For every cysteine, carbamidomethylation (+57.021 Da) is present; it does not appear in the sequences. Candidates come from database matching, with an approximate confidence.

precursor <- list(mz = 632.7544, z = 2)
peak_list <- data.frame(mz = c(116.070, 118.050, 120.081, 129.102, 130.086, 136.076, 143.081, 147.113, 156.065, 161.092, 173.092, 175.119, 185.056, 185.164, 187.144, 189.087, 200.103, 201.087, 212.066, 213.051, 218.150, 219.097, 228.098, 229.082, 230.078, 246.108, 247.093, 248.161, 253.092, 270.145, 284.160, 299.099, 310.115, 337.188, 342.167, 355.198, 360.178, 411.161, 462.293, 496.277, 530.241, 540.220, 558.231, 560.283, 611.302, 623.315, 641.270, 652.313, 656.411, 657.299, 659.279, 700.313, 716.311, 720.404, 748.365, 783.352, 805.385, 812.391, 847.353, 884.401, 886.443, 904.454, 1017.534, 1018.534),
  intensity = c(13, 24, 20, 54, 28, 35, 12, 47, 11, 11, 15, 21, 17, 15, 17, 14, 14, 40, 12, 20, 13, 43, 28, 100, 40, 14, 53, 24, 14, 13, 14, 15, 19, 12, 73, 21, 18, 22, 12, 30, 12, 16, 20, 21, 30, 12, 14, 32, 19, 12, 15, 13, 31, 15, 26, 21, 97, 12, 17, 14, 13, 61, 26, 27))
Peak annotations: y1-18 = 129.102, y1 = 147.113, b2 = 230.078, Y immonium = 136.076, y6-64 = 652.313, y6 = 716.311, y1-17 = 130.086, y7-64 = 783.352, b2-17 = 213.051, y7 = 847.353, b3-18 = 299.099, y8-64 = 884.401, y2 = 218.150, b2-18 = 212.066
Proposed sequence: DNSTMGYM[Oxidation]MAK
ID confidence: 50%
Runners-up: DNSTMGYMM[Oxidation]AK (35%); DNSTM[Oxidation]GYMMAK (10%)
Precursor neutral mass: 1263.494 Da

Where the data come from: Sample species: Homo sapiens. The sample: strain: OSU-CLL; material: cells; treatment: alkyne-tagged analog 19; time: 2 h; extract: click-chemistry biotin azide streptavidin pull-down, tryptic digest. Digestion of the proteins employed trypsin. Spectra from Orbitrap Fusion Lumos, fragmentation method HCD.